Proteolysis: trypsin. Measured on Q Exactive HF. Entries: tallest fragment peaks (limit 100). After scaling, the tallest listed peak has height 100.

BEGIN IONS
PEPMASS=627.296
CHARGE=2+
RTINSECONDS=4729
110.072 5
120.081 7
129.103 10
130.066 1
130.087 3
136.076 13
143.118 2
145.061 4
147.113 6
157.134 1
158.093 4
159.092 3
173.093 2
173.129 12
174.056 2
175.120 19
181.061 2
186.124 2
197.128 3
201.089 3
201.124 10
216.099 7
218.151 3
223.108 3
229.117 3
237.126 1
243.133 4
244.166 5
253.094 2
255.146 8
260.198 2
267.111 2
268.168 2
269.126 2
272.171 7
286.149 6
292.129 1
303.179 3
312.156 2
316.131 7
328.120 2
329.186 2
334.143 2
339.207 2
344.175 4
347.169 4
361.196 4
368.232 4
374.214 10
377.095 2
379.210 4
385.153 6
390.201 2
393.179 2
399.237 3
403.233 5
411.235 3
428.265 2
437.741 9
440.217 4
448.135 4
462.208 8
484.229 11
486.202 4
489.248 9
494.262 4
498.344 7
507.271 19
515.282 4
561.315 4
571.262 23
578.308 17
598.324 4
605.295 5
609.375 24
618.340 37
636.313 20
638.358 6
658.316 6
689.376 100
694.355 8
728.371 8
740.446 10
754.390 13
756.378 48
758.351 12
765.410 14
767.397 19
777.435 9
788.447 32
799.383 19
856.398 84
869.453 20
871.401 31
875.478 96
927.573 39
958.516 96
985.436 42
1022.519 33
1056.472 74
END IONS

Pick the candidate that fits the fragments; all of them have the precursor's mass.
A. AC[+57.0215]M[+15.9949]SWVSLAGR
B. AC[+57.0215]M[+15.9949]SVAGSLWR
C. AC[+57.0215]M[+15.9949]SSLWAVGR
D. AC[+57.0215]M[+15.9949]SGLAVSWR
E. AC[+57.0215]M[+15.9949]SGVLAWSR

It is B, AC[+57.0215]M[+15.9949]SVAGSLWR. Matched b and y fragment ions: 5 for A, 8 for B, 4 for C, 6 for D and 4 for E.

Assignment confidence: 0.99
Assignments:
175.120,y1
361.196,y2
561.315,y4
618.340,y5
689.376,y6
788.447,y7
875.478,y8
1022.519,y9
158.093,y1-NH3
344.175,y2-NH3
958.516,y9-CH4SO
448.135,b4-H2O
216.099,int(AGS)
316.131,int(M[+15.9949]SV-H2O)
329.186,int(AGSL)
334.143,int(M[+15.9949]SV)
159.092,imm W